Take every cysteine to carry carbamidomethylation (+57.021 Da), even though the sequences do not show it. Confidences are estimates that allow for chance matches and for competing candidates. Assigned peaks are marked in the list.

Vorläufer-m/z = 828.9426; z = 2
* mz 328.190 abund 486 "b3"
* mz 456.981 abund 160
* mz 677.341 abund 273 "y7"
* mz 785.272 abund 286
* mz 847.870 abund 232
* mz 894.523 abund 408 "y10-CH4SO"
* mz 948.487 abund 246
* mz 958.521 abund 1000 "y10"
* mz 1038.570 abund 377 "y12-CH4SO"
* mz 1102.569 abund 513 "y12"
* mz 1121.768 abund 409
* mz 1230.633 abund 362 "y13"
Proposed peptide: VEVVQGSPLAAAAAM[Oxidation]AR, 90%
Modified residues: oxidation on M15
Molecular formula: C70H121N21O23S
Monoisotopic mass: 1655.8665 Da
Cleavages seen: 5 of 16
Precursor neutral mass: 1655.871 Da
Residues the ladder does not order: V1-V3, G6-S7, P8-A10, A11-R17

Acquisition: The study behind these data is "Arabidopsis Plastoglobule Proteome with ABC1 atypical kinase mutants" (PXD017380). The sample under study is from Arabidopsis thaliana. Recorded for this sample: strain: Col-0; time: 2.5 weeks growth; medium: soil, 16 hour photoperiod. Proteins were subjected to digestion with trypsin. Mass spectrometer: Q Exactive.